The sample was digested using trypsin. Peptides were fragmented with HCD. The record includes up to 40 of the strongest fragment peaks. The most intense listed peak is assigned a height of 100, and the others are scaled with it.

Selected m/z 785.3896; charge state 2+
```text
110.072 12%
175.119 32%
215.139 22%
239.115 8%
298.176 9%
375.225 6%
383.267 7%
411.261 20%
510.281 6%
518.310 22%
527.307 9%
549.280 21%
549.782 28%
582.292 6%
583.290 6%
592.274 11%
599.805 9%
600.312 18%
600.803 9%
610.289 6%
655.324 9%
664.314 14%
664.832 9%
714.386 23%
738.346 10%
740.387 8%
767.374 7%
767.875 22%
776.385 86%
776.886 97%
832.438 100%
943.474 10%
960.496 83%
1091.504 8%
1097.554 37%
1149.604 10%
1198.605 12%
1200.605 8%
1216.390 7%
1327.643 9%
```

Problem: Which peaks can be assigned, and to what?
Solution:
- 110.07: Imm-H
- 175.12: y1
- 215.14: a2
- 239.12: int. TH
- 518.31: y4
- 549.28: y9^2
- 549.78: y9^2 isotope
- 582.29: a5
- 592.27: b5-18
- 599.81: y10^2
- 610.29: b5
- 655.32: y11-18^2
- 738.35: b6
- 776.39: parent-18^2
- 776.89: parent-18^2 isotope
- 832.44: y7
- 943.47: y8-17
- 960.50: y8
- 1097.55: y9
- 1198.61: y10
- 1327.64: y11

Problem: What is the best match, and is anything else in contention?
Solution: EIETHQGQEMLVR
Estimated confidence: almost certain, 99%

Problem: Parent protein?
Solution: Serine protease FAM111A (FAM111A, Q96PZ2), residues 117 to 129.